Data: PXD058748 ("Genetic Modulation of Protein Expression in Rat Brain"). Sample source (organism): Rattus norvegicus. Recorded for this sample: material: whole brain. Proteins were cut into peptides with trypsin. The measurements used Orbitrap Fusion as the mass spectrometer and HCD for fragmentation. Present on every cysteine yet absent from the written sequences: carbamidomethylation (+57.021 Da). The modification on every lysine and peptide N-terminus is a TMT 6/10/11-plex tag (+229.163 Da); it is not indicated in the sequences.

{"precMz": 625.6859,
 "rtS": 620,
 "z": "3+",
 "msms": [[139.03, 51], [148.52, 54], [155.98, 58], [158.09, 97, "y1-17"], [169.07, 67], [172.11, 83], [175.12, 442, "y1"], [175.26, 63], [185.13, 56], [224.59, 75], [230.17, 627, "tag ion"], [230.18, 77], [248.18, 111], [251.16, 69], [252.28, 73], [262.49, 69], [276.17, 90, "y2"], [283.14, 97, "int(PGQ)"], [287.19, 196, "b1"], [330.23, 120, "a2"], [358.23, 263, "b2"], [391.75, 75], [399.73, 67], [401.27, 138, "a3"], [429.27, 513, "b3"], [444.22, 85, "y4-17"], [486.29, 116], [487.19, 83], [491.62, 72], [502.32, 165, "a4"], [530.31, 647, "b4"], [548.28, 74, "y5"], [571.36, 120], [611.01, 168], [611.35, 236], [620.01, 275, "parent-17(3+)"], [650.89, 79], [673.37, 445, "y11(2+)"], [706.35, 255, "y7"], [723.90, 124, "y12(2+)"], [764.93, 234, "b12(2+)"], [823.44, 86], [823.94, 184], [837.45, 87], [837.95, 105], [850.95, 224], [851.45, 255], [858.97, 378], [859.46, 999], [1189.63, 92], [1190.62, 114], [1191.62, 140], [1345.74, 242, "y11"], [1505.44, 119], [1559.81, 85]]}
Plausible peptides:
1. GAATPGQKGTSNATR [very strong, 99%]
Precursor mass error: -0.9 ppm
Neutral mass: 1874.036 Da
Stretches of unproven order: P5-K8, G9-T10, S11-N12